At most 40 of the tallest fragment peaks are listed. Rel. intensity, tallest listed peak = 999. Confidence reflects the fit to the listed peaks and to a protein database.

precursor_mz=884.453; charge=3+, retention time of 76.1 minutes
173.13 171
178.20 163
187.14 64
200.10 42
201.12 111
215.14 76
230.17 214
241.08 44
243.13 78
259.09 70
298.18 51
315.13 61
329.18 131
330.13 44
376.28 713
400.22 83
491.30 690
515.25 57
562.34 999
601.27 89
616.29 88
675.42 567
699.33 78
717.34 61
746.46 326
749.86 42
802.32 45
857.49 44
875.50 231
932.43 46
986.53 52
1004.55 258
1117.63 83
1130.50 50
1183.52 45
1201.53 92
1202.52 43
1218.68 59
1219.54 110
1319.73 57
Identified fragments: 376.28 -> y1, 491.30 -> y2, 562.34 -> y3, 675.42 -> y4, 746.46 -> y5, 875.50 -> y6, 1004.55 -> y7, 1117.63 -> y8, 1218.68 -> y9, 1319.73 -> y10, 201.12 -> b2, 329.18 -> b3, 400.22 -> b4, 515.25 -> b5, 616.29 -> b6, 717.34 -> b7, 932.43 -> b9, 1219.54 -> b12, 857.49 -> y6-H2O, 986.53 -> y7-H2O, 699.33 -> b7-H2O, 1130.50 -> b11-H2O, 1201.53 -> b12-H2O, 1202.52 -> b12-NH3, 173.13 -> a2, 187.14 -> LT-CO internal, 200.10 -> QA internal, 215.14 -> LT internal, 241.08 -> EE-H2O internal, 243.13 -> LE internal, 259.09 -> EE internal, 315.13 -> QAD internal, 330.13 -> EEA internal, 230.17 -> tag ion
ID: SLQADTTNTDTALTTLEEALADK(tmt), 99%
PTMs: a TMT 6/10/11-plex tag on K23; Calculated mass: 2650.3388 Da; Share of listed intensity explained: 93%; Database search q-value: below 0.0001; Source protein: ELKS/Rab6-interacting/CAST family member 1 (Erc1, Q99MI1); Protein's organism: Mus musculus; Order taken from the database: S1-L2, N8-T9, D10-A12

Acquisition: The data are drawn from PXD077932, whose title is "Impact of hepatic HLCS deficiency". The sample derives from Mus musculus. The peptides come from proteins digested with trypsin. Spectra from Orbitrap Fusion Lumos, fragmentation method HCD.